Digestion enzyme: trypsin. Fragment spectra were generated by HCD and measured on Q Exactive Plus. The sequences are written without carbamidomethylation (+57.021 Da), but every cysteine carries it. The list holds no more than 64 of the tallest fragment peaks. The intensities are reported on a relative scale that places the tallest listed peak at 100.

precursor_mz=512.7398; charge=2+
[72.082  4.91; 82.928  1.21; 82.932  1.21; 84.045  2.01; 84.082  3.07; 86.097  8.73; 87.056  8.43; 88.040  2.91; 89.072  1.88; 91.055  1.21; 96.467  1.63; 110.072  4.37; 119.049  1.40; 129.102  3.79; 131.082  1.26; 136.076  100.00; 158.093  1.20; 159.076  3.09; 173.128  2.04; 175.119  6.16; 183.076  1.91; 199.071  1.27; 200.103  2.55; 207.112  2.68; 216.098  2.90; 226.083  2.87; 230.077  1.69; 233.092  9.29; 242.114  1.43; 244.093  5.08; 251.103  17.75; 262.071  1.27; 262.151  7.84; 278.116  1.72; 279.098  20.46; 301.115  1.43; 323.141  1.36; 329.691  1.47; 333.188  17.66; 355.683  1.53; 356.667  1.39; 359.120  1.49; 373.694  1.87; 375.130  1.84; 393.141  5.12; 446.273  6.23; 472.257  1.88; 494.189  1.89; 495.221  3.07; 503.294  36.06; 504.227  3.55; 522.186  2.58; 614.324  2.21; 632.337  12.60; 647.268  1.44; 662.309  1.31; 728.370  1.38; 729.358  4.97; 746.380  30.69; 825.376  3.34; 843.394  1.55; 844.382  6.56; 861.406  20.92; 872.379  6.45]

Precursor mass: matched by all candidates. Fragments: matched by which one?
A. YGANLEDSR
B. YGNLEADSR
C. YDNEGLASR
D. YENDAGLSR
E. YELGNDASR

Option C, YDNEGLASR.

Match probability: 99%
Assigned peaks: 136.076: Y immonium; 503.294: y_5; 746.380: y_7; 861.406: y_8; 279.098: b_2; 251.103: a_2; 333.188: y_3; 632.337: y_6; 86.097: L/I immonium; 87.056: N immonium; 262.151: y_2; 844.382: y_8-NH3; 446.273: y_4; 175.119: y_1; 393.141: b_3; 244.093: internal-NE; 729.358: y_7-NH3; 504.227: prec-NH3²⁺; 159.076: internal-AS; 88.040: D immonium; 216.098: internal-NE-CO; 226.083: internal-NE-H2O; 522.186: b_4; 614.324: y_6-H2O; 84.045: E-H2O immonium; 494.189: a_4; 373.694: y_7²⁺; 375.130: b_3-H2O; 230.077: internal-DN; 843.394: y_8-H2O; 359.120: internal-DNE; 301.115: internal-NEG; 728.370: y_7-H2O; 131.082: internal-AS-CO; 158.093: y_1-NH3